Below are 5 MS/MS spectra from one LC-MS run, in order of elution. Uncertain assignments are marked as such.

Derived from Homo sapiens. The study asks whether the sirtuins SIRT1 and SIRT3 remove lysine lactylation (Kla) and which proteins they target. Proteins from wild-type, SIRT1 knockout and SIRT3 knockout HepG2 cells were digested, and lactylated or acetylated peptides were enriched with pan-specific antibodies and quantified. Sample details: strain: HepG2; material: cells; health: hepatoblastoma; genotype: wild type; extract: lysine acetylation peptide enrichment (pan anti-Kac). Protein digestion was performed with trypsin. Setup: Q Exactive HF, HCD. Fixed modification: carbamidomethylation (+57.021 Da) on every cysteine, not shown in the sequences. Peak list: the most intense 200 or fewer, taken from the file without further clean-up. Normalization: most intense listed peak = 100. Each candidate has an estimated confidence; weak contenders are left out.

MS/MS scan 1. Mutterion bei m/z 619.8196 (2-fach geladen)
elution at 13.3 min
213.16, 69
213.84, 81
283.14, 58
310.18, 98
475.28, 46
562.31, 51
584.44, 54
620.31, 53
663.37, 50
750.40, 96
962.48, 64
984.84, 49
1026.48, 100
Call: IVEM(ox)STSK(ac)TGK
Posterior probability: 0.95
Molecular formula: C51H91N13O20S | Precursor mass error: +1.8 ppm | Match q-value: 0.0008 | Precursor neutral mass: 1237.625 Da
Assigned peaks:
ion	m/z
b2	213.16
y4	475.28
y5	562.31
y6	663.37
y7	750.40
y9-CH4SO	962.48
y9	1026.48

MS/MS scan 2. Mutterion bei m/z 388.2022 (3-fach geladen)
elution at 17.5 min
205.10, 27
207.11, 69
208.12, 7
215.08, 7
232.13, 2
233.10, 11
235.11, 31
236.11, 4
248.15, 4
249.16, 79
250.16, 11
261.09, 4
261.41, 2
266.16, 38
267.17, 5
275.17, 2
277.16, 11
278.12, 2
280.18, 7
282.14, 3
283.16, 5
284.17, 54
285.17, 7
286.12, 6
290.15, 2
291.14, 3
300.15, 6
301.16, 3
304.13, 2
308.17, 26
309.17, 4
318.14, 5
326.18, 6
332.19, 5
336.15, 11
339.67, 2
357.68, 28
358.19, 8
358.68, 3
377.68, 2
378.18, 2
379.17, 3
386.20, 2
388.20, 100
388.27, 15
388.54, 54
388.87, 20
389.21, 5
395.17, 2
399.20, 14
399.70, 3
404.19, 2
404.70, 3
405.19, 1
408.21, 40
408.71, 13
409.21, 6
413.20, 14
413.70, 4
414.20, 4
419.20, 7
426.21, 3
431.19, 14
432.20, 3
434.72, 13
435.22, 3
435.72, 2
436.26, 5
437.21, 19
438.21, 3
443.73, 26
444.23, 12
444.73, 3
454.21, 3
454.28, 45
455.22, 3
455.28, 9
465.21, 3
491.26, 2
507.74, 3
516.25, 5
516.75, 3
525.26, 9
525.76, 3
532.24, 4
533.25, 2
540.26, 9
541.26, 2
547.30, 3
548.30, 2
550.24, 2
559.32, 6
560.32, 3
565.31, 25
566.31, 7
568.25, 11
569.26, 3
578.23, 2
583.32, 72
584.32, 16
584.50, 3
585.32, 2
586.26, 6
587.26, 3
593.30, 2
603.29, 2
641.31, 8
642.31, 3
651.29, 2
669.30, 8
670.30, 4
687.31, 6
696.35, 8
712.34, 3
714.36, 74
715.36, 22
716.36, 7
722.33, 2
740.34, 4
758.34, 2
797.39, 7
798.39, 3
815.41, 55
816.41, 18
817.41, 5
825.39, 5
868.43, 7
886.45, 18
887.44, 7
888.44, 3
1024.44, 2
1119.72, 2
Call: LYATMEK(ac)HK
Posterior probability: 0.95
Molecular formula: C52H83N13O15S | Precursor mass error: -0.4 ppm | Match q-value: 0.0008 | Precursor neutral mass: 1161.585 Da
Assigned peaks:
ion	m/z
int TM-CO	205.10
int YA-CO	207.11
int YA-CO iso1	208.12
int TM-H2O	215.08
int TM	233.10
int YA	235.11
int YA iso1	236.11
a2	249.16
a2 iso1	250.16
int ME	261.09
y2-H2O	266.16
y2-H2O iso1	267.17
b2	277.16
int K(ac)H-CO	280.18
int EK(ac)-H2O	282.14
y4-H2O(2+)	283.16
y2	284.17
y2 iso1	285.17
int ATM-H2O	286.12
int EK(ac)	300.15
int EK(ac) iso1	301.16
int ATM	304.13
int K(ac)H	308.17
int K(ac)H iso1	309.17
int YAT-H2O	318.14
int YAT	336.15
y5(2+)	357.68
y5(2+) iso1	358.19
y5(2+) iso2	358.68
parent(3+)	388.20
parent(3+) iso1	388.54
parent(3+) iso2	388.87
parent(3+) iso3	389.21
y6-H2O(2+)	399.20
y6-H2O(2+) iso1	399.70
y6(2+)	408.21
y6(2+) iso1	408.71
int MEK(ac)	431.19
int MEK(ac) iso1	432.20
y7-H2O(2+)	434.72
y7-H2O(2+) iso1	435.22
y7-H2O(2+) iso2	435.72
y3-H2O	436.26
int EK(ac)H	437.21
int EK(ac)H iso1	438.21
y7(2+)	443.73
y7(2+) iso1	444.23
y7(2+) iso2	444.73
y3	454.28
y3 iso1	455.28
y8-H2O(2+)	516.25
y8-H2O(2+) iso1	516.75
y8(2+)	525.26
y8(2+) iso1	525.76
int TMEK(ac)	532.24
int TMEK(ac) iso1	533.25
y4-H2O	565.31
y4-H2O iso1	566.31
int MEK(ac)H	568.25
int MEK(ac)H iso1	569.26
y4	583.32
y4 iso1	584.32
y5-H2O	696.35
y5	714.36
y5 iso1	715.36
y6-H2O	797.39
y6-H2O iso1	798.39
y6	815.41
y6 iso1	816.41
y7-H2O	868.43
y7	886.45

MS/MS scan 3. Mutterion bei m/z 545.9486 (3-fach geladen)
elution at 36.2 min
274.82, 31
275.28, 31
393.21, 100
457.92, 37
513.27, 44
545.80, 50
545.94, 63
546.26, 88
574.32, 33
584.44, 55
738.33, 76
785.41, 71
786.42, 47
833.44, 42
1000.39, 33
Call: GMHQK(ac)GGIPNVEGAAK
Posterior probability: 0.55
Precursor neutral mass: 1634.824 Da
Assigned peaks:
ion	m/z
y8(2+)	393.21
parent(3+)	545.94
y6	574.32
b7	738.33
y8	785.41
y8 iso1	786.42

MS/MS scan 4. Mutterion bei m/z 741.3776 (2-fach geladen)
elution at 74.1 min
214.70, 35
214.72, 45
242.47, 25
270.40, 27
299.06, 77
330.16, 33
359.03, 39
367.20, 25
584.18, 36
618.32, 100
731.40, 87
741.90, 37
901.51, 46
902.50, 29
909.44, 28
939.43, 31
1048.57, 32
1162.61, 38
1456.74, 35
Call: STMNFK(ac)IGGVTER
Posterior probability: 0.90
Molecular formula: C63H104N18O21S | Precursor mass error: +4.2 ppm | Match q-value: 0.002 | Precursor neutral mass: 1480.741 Da
Assigned peaks:
ion	m/z
y6	618.32
y7	731.40
y8	901.51
y9	1048.57
y10	1162.61

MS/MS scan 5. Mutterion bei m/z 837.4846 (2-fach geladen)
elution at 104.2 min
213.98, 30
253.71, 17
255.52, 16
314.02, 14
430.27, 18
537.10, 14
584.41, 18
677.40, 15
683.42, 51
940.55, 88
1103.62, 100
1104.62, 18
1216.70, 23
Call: GLSSLLYGSIPK(ac)AAVR
Posterior probability: 0.90
Molecular formula: C76H128N20O22 | Precursor mass error: +2.1 ppm | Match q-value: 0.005 | Precursor neutral mass: 1672.955 Da
Assigned peaks:
ion	m/z
y6	683.42
y9	940.55
y10	1103.62
y10 iso1	1104.62
y11	1216.70